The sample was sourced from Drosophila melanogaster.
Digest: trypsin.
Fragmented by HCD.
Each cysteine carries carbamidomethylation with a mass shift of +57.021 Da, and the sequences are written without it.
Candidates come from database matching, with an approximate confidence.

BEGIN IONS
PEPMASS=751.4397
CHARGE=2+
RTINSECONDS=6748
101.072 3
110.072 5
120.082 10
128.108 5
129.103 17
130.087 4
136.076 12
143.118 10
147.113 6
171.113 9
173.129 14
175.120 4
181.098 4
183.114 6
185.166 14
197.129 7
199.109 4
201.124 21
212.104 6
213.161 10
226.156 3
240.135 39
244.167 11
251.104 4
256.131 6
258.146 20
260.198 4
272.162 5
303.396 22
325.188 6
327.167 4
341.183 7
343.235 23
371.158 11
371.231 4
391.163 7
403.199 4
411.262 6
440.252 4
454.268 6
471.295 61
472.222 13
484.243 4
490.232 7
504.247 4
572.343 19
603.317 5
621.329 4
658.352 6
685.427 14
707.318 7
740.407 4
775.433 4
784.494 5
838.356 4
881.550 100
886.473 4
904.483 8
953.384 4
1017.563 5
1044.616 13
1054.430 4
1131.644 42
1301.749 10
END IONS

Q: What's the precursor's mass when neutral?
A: 1500.865 Da. Working: subtract the proton mass 1.00728 from the m/z, then multiply by 2.

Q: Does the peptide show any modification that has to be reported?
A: No, nothing to report.

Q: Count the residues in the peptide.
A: 14 residues long.

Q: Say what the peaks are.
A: {"y1": 147.113, "y2": 260.198, "y4": 471.295, "y5": 572.343, "y6": 685.427, "y7": 784.494, "y8": 881.550, "y9": 1044.616, "y10": 1131.644, "y12": 1301.749, "b2": 201.124, "b3": 258.146, "b4": 371.231, "b6": 621.329, "y1-H2O": 129.103, "y1-NH3": 130.087, "y4-NH3": 454.268, "b2-H2O": 183.114, "b3-H2O": 240.135, "b5-H2O": 440.252, "b6-H2O": 603.317, "a2": 173.129, "a4": 343.235, "internal-GI-CO": 143.118, "internal-GI": 171.113, "internal-TP-H2O": 181.098, "internal-VL-CO": 185.166, "internal-PV": 197.129, "internal-TP": 199.109, "internal-PN": 212.104, "internal-VL": 213.161, "internal-SY": 251.104, "internal-TGI": 272.162, "internal-PNL": 325.188, "internal-PVLT": 411.262, "Imm-Y": 136.076}

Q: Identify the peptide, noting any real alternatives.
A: VTGISYPVLTPNLK
Confidence: secure